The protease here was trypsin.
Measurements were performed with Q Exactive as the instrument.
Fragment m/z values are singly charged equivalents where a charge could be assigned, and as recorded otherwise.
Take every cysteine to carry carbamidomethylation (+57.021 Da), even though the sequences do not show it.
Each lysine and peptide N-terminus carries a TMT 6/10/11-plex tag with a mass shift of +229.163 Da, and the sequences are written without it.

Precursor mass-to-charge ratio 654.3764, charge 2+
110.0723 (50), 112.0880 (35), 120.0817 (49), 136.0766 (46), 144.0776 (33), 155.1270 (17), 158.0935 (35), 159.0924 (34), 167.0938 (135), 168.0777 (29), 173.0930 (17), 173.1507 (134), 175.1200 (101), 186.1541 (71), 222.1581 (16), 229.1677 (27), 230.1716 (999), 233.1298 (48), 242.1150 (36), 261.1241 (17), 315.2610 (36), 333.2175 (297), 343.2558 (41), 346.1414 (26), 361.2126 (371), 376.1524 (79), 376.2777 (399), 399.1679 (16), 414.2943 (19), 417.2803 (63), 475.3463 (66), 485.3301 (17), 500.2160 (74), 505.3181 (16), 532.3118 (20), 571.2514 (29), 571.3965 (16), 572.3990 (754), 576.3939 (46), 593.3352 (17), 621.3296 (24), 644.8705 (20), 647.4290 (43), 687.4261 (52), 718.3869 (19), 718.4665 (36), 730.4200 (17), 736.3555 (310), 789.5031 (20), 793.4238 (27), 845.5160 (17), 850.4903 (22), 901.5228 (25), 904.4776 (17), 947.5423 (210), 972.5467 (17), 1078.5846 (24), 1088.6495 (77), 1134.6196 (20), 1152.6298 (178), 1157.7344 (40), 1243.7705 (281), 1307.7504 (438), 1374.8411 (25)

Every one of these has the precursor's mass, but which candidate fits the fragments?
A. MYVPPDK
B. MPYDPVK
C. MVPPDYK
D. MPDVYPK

The answer is MPYDPVK, option B. A count of matched b and y ions gives 3 for A, 9 for B, 3 for C and 4 for D.

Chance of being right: 99%
Peaks accounted for:
376.2777 y1 +K
475.3463 y2 +V
572.3990 y3 +P
687.4261 y4 +D
850.4903 y5 +Y
947.5423 y6 +P
361.2126 b1 +M
621.3296 b3 +PY
736.3555 b4 +D
333.2175 a1
593.3352 a3
1307.7504 prec
233.1298 int. PY-CO
261.1241 int. PY
376.1524 int. PYD
136.0766 immonium Y
230.1716 whole tag